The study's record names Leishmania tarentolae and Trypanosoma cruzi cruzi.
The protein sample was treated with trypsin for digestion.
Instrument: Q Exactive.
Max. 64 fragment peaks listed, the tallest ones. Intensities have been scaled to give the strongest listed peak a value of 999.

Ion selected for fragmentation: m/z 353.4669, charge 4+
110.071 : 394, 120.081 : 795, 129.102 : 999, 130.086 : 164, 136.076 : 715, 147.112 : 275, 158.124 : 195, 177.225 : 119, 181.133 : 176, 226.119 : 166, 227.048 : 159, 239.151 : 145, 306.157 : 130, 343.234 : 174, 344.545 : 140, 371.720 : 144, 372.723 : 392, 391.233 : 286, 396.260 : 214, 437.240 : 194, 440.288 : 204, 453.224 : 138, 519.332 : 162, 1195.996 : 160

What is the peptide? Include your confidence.
KTIPINPQKPFK
Est. probability: 0.99
Other candidates: none close

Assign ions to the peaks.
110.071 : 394 ?, 120.081 : 795 imm. F, 129.102 : 999 y1-H2O+, 130.086 : 164 y1-NH3+, 136.076 : 715 ?, 147.112 : 275 y1+, 158.124 : 195 ?, 177.225 : 119 ?, 181.133 : 176 ?, 226.119 : 166 ?, 227.048 : 159 ?, 239.151 : 145 ?, 306.157 : 130 ?, 343.234 : 174 b3+, 344.545 : 140 ?, 371.720 : 144 ?, 372.723 : 392 y6++, 391.233 : 286 y3+, 396.260 : 214 ?, 437.240 : 194 ?, 440.288 : 204 b4+, 453.224 : 138 ?, 519.332 : 162 y4+, 1195.996 : 160 ?

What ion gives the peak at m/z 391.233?
For m/z 391.233, the assignment is y3+: the last 3 residues (PFK), charge 1+.